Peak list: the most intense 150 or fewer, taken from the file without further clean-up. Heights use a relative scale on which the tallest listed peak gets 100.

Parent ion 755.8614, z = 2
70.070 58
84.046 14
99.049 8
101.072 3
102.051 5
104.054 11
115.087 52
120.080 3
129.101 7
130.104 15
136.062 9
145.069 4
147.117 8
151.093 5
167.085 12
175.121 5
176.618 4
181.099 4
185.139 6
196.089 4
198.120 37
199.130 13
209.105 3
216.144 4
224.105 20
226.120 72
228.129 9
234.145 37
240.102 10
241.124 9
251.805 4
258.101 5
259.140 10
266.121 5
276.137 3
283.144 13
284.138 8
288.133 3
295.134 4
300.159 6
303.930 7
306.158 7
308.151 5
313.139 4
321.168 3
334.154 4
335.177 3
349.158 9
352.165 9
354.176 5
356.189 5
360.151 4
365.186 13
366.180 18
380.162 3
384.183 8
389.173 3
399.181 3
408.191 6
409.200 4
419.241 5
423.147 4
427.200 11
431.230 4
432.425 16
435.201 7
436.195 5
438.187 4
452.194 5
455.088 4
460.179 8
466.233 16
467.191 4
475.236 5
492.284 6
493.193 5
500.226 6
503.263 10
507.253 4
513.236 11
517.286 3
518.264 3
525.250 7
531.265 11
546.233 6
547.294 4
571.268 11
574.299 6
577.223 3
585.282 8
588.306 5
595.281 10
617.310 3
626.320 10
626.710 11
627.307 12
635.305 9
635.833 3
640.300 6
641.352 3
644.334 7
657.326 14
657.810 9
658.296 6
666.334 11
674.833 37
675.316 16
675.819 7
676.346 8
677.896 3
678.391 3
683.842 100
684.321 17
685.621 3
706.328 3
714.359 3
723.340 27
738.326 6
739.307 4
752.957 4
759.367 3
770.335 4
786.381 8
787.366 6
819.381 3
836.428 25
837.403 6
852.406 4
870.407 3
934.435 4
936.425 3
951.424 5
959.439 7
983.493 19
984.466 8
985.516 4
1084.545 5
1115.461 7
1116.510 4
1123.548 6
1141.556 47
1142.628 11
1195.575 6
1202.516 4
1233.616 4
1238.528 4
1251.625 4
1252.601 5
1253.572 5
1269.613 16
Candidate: GSPQGTFLQETMSK
How sure: very strong, 99%
PTMs: none
Molecular formula: C64H103N17O23S
Calculated monoisotopic mass: 1509.7133 Da
Precursor mass error: -3.4 ppm
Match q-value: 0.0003
Species: Apis mellifera
Residues whose order the peaks leave open: G1-S2
Identified fragments: immonium E-18 (84.046), immonium Q (101.072), immonium M (104.054), immonium F (120.080), y1-18 (129.101), y1 (147.117), b3-18 (224.105), y2 (234.145), PQG internal (283.144), b4-18 (352.165), y3 (365.186), b5 (427.200), y4 (466.233), FLQE internal (518.264), PQGTF internal (531.265), y10^2 (571.268), y5 (595.281), y11-18^2 (626.320), y11^2 (635.305), b7-17 (658.296), y12-18^2 (674.833), b7 (675.316), y12^2 (683.842), y6-17 (706.328), y6 (723.340), y7-17 (819.381), y7 (836.428), y8 (983.493), y9 (1084.545), y10-18 (1123.548), y10 (1141.556), y11-18 (1251.625), y11-17 (1252.601), y11 (1269.613)

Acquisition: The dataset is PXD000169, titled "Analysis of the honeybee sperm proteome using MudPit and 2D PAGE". Biological source: Apis mellifera. Experimental condition: material: sperm; time: adult male, 2-3 weeks after emergence; method: MudPIT, strong cation exchange then C18, Agilent QTOF. The digesting enzyme was trypsin.